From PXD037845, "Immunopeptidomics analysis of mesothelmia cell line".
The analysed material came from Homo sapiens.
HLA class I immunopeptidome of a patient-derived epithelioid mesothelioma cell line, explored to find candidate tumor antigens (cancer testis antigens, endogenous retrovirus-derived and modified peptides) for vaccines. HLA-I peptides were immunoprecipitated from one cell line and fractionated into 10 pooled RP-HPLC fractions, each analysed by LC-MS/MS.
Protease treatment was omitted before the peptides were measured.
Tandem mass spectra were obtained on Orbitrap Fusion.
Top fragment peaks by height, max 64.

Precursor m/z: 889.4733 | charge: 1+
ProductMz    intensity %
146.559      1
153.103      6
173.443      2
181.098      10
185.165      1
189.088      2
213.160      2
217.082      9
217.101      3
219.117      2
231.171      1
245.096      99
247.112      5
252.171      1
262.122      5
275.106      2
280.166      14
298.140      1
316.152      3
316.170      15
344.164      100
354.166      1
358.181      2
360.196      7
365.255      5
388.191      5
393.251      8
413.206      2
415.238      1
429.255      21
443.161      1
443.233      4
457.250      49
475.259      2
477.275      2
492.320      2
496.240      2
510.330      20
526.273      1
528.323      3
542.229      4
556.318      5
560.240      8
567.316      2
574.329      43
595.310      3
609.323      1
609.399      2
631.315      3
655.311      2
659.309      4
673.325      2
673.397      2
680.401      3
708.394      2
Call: SEVPM(ox)VLV (0.99)
Modifications: oxidation on M5 | Cleavages seen: 5 of 7 | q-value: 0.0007 | Organism: Homo sapiens | Measured neutral mass: 888.466 Da | Order not shown by the fragments: S1-E2, L7-V8
Interpreted peaks:
a2 189.088
y2-H2O 213.160
b2 217.082
y2 231.171
b3 316.152
b4 413.206
y4 477.275
b5-CH4SO 496.240
y5-CH4SO 510.330
b5-H2O 542.229
b5 560.240
y5 574.329
b6-CH4SO 595.310
y6-CH4SO 609.399
a6 631.315
b6 659.309
y6 673.397
b7-CH4SO 708.394